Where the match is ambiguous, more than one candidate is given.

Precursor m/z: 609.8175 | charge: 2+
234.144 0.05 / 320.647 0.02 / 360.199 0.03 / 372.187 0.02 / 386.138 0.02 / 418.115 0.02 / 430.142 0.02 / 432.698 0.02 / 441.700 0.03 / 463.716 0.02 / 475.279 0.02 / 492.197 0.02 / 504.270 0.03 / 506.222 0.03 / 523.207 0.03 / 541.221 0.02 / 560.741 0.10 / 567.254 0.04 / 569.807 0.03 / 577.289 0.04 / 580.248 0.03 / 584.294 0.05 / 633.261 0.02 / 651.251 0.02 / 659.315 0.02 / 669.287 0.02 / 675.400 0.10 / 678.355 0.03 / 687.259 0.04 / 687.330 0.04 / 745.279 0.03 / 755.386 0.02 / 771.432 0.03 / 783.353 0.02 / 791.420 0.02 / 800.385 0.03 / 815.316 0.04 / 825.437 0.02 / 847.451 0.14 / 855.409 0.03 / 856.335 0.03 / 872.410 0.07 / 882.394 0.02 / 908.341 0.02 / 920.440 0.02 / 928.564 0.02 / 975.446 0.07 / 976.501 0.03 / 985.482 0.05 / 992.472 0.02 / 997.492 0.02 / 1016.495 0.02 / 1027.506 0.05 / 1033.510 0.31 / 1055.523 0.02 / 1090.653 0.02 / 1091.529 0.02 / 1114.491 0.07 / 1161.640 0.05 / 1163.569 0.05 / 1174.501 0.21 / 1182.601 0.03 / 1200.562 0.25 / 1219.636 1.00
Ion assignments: y2 (234.144); b7-NH3²⁺ (320.647); b4 (372.187); y4 (475.279); y6 (675.400); y8 (847.451); b9 (872.410); y9 (976.501); b10 (985.482); y10-NH3 (1016.495); y10 (1033.510)
Sequences that fit:
1. GKGEGDLSQLSK (0.99)
Molecular formula: C50H87N15O20
Calculated monoisotopic mass: 1217.6252 Da
Explained intensity: 22%
Cleavages seen: 7 of 11
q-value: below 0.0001
From protein: Spliceosome-associated protein CWC15 homolog (CWC15, Q9P013)
Position in protein: 17-28

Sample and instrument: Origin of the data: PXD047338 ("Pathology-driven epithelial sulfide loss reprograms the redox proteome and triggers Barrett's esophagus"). The biological source of the sample is Homo sapiens. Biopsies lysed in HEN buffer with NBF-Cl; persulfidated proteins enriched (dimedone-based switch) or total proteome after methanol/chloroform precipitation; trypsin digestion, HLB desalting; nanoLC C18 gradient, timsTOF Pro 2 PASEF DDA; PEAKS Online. Sample details: material: esophageal biopsy. Proteolysis: trypsin. Note that the instrument was timsTOF Pro 2.